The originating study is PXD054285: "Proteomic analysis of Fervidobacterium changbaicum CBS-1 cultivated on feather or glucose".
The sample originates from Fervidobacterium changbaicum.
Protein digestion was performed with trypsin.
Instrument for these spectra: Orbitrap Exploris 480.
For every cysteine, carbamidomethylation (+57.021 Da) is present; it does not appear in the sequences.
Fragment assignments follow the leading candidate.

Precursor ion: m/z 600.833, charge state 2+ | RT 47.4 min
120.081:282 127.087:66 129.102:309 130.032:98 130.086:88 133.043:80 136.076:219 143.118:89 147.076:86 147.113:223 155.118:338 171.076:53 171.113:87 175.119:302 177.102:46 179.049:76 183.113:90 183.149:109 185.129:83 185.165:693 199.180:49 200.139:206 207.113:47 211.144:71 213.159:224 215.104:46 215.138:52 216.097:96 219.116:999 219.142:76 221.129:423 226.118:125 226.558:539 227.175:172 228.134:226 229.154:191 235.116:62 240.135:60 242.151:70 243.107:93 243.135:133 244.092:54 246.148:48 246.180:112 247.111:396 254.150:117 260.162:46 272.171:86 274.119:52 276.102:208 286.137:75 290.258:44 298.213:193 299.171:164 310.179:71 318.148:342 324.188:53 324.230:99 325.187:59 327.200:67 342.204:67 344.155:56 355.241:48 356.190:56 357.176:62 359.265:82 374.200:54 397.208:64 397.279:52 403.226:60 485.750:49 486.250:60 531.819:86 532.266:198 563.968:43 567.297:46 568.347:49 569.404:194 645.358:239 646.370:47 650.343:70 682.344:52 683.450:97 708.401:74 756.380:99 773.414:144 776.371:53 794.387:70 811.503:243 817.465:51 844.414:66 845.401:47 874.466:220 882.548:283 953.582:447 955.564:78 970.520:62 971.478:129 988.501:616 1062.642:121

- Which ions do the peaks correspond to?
  a2 (185.165) | y8 (988.501) | y1 (175.119) | y5 (645.358) | b2 (213.159) | y7 (874.466) | y4 (532.266) | y6 (773.414) | y8-NH3 (971.478) | y6-NH3 (756.380) | b3-NH3 (310.179) | b3 (327.200) | y8-NH3++ (486.250) | y3 (403.226) | NTQ internal (344.155) | y8-H2O++ (485.750)

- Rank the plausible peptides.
  LVNTQIEIDR
Estimated probability: 99%
Probably co-isolated: M[Oxidation]VAAGANPILVK [z=2] - y1 (147.113) | y2 (246.180) | b2 (247.111) | b3 (318.148) | y3 (359.265) | y5 (569.404) | y8 (811.503)